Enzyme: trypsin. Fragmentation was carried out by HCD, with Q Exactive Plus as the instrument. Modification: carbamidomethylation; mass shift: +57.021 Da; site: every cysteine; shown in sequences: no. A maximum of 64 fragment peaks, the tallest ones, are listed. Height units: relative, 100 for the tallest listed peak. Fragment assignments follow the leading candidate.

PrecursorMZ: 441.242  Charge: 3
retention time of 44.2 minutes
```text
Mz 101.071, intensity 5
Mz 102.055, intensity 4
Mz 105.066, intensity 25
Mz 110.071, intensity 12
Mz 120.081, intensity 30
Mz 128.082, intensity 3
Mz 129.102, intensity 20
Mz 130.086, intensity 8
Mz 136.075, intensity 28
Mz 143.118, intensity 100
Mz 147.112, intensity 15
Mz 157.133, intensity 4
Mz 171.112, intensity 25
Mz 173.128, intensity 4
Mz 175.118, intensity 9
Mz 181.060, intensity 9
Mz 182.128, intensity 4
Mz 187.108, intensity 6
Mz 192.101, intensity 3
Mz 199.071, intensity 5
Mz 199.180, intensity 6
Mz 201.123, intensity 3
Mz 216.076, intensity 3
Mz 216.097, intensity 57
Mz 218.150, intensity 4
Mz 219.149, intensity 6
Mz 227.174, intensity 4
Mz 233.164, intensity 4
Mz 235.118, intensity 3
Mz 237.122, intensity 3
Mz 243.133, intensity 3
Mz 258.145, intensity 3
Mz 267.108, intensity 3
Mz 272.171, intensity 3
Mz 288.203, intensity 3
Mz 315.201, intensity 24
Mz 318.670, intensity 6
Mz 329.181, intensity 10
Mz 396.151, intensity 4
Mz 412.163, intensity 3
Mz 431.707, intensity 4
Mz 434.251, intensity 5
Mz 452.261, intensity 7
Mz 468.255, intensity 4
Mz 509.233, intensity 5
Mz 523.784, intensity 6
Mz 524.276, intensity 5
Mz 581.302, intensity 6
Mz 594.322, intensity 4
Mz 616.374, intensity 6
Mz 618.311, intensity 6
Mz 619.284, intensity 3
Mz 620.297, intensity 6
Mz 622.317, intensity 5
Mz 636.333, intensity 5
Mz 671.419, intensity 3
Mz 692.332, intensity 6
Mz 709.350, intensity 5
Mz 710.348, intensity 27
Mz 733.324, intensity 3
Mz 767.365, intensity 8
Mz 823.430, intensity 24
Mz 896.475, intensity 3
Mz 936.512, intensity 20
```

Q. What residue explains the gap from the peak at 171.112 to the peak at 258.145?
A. The gap is 87.033, which matches serine (S), residue mass 87.032.

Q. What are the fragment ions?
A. 147.112 -> y1 | 218.150 -> y2 | 315.201 -> y3 | 452.261 -> y4 | 581.302 -> y5 | 710.348 -> y6 | 823.430 -> y7 | 936.512 -> y8 | 171.112 -> b2 | 258.145 -> b3 | 129.102 -> y1-H2O | 130.086 -> y1-NH3 | 201.123 -> y2-NH3 | 434.251 -> y4-H2O | 692.332 -> y6-H2O | 523.784 -> y9-H2O 2+ | 524.276 -> y9-NH3 2+ | 143.118 -> a2 | 187.108 -> int VS | 199.180 -> int LL-CO | 216.097 -> int SQ | 227.174 -> int LL | 235.118 -> int HP | 243.133 -> int LE | 267.108 -> int EH | 329.181 -> int SQL | 396.151 -> int EEH | 509.233 -> int LEEH | 101.071 -> imm Q | 102.055 -> imm E | 110.071 -> imm H

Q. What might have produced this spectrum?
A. AVSQLLEEHPAK
Probability: 99%
Not ruled out: nothing close